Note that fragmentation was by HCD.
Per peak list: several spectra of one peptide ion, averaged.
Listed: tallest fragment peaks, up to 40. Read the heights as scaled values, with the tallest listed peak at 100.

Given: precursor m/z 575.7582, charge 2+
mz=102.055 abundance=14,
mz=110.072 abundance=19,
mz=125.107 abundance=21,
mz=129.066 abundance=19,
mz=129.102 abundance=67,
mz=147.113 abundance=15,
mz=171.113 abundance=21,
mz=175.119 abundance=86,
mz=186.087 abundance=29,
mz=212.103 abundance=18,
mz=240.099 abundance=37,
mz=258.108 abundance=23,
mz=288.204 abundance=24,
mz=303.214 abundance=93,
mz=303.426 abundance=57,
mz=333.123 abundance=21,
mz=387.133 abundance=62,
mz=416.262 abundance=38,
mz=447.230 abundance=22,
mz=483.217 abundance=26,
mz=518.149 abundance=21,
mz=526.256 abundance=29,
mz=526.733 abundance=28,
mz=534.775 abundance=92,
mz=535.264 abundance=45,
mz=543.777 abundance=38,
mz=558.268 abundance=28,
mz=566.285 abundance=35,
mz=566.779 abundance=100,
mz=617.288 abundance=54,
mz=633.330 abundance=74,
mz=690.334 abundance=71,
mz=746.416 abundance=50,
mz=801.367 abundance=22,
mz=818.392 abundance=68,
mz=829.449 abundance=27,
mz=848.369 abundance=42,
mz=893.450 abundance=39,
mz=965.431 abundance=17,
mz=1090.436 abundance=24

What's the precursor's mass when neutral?
Result 1149.502 Da; calc: (m/z − 1.00728) × 2.

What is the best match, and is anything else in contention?
ANM[Oxidation]QNC[Carbamidomethyl]GALR
Probability: 99%
Competing matches: nothing close

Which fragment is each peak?
y1	175.119
y2	288.204
y4	416.262
y6	690.334
y7	818.392
y8	965.431
y8^2+	483.217
b2	186.087
b3	333.123
y7-NH3	801.367

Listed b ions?
b2 and b3.

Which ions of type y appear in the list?
y1, y2, y4, y6, y7 and y8.

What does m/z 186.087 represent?
At m/z 186.087: b2, corresponding to the first 2 residues (AN), charge 1+.

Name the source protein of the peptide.
4-alpha-glucanotransferase (malQ, P15977), residues 437 to 446.